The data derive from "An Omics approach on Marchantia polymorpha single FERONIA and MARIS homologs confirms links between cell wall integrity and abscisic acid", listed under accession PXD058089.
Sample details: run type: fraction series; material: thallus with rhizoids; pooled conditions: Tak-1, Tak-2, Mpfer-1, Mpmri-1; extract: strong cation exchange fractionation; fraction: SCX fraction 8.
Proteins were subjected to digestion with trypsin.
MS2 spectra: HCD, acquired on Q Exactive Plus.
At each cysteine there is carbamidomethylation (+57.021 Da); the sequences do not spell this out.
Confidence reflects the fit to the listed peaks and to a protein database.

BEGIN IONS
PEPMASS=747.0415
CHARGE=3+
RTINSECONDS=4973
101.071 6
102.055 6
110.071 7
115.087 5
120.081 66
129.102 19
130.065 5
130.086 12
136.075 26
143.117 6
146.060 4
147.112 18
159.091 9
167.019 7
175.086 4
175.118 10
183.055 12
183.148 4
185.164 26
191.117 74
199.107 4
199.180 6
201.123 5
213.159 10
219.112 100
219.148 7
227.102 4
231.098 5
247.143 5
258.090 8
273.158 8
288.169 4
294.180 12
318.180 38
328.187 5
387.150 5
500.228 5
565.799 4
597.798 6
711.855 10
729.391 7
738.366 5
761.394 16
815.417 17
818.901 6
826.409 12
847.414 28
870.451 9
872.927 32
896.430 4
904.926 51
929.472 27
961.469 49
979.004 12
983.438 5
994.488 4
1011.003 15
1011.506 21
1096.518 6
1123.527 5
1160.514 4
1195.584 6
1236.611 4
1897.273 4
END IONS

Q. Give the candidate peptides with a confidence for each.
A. AFVIDGDVIDRPN[+0.9840]GLM[+15.9949]GSAFK - almost certain

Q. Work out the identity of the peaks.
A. imm F at 120.081; y1-H2O at 129.102; y1-NH3 at 130.086; y1 at 147.112; internal VI-CO at 185.164; a2 at 191.117; internal VI at 213.159; b2 at 219.112; internal FV-CO at 219.148; internal FV at 247.143; y2 at 294.180; b3 at 318.180; internal VID at 328.187; internal DGDV at 387.150; y11-CH4SO++ at 565.799; y11++ at 597.798; y13++ at 711.855; y14-CH4SO++ at 729.391; y14++ at 761.394; y16-CH4SO++ at 815.417; y15++ at 818.901; y8 at 826.409; y16++ at 847.414; y17-CH4SO++ at 872.927; y17++ at 904.926; y18-CH4SO++ at 929.472; y18++ at 961.469; y19-CH4SO++ at 979.004; y19++ at 1011.003; y19++ 13C at 1011.506

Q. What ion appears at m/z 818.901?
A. Ion y15++ is the peak at m/z 818.901: the last 15 residues (DVIDRPNGLMGSAFK), charge 2+.

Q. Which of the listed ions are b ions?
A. b2 and b3.

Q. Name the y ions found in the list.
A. y1, y2, y8, y11, y13, y14, y15, y16, y17, y18 and y19.